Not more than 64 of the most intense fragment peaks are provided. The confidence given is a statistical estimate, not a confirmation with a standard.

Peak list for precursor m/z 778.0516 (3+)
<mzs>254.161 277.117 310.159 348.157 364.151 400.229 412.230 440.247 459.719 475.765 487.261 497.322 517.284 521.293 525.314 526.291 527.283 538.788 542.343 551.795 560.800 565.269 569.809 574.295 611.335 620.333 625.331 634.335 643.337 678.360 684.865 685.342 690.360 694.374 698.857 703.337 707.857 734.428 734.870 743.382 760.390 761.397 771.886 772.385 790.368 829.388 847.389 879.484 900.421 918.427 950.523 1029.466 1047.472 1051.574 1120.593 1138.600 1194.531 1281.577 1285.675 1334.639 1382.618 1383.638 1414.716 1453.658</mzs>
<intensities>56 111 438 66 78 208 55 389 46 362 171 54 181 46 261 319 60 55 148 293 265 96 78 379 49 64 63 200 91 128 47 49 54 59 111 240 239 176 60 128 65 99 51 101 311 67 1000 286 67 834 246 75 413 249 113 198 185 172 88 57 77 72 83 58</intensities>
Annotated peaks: 847.389 y9; 918.427 y10; 1047.472 y11; 440.247 b6^2; 574.295 y6; 475.765 b7^2; 526.291 b8^2; 790.368 y8; 879.484 b6; 560.800 b9-18^2; 525.314 b5; 1051.574 b8; 950.523 b7; 703.337 y7; 707.857 b11^2; 400.229 y4; 634.335 b10-18^2; 1138.600 b9; 1194.531 y12; 517.284 b8-18^2; 1281.577 y13; 487.261 y5; 743.382 b12^2; 1120.593 b9-18; 277.117 internal FE; 698.857 b11-18^2; 772.385 p-17^3; 643.337 b10^2; 1285.675 b10; 1414.716 b11; 569.809 b9^2; 364.151 internal SFE; 1382.618 y14; 1029.466 y11-18; 900.421 y10-18; 829.388 y9-18; 348.157 internal FEA; 734.870 b12-17^2; 1453.658 y15; 254.161 b2; 412.230 b4; 497.322 a5; 771.886 b13^2; 459.719 y10^2
Best candidate: RPSAIK(bio)ATSFEAGSESSGPAR (90%)
Mods: biotinylation on K6 | Chemical formula: C98H158N30O34S | Share of listed intensity explained: 81% | Protein match: NADH-quinone oxidoreductase subunit A (nuoA, Q1D8S2) | Protein positions: 37-57 | Species: Myxococcus xanthus | Observed mass: 2331.133 Da

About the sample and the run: Sample origin: Myxococcus xanthus. For digestion, trypsin was used. Recorded with HCD fragmentation (instrument: Orbitrap Exploris 480).